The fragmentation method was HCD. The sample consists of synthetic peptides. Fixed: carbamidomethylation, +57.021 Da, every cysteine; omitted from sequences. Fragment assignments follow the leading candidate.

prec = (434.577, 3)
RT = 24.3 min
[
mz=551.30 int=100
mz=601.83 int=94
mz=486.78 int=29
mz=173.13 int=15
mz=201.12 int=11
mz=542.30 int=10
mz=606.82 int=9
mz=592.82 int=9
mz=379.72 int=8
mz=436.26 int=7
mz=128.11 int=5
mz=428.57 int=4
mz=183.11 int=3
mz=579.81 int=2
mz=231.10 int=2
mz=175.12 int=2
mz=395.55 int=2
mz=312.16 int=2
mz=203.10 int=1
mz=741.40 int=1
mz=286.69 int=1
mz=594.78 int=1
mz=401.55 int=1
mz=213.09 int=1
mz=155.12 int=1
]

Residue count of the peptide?
11 amino acid residues.

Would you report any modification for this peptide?
Modifications to report: none.

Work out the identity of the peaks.
173.13 [a2] | 175.12 [y1] | 183.11 [b2-H2O] | 201.12 [b2] | 203.10 [int(TE-CO)] | 213.09 [int(TE-H2O)] | 231.10 [int(TE)] | 286.69 [y4^2+] | 312.16 [b3-H2O] | 379.72 [y6^2+] | 401.55 [y10^3+] | 428.57 [prec-H2O^3+] | 436.26 [y7^2+] | 486.78 [y8^2+] | 542.30 [y9-H2O^2+] | 551.30 [y9^2+] | 592.82 [y10-H2O^2+] | 601.83 [y10^2+] | 741.40 [y6-NH3]

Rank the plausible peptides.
{"VTETLGEQLRR": "99%"}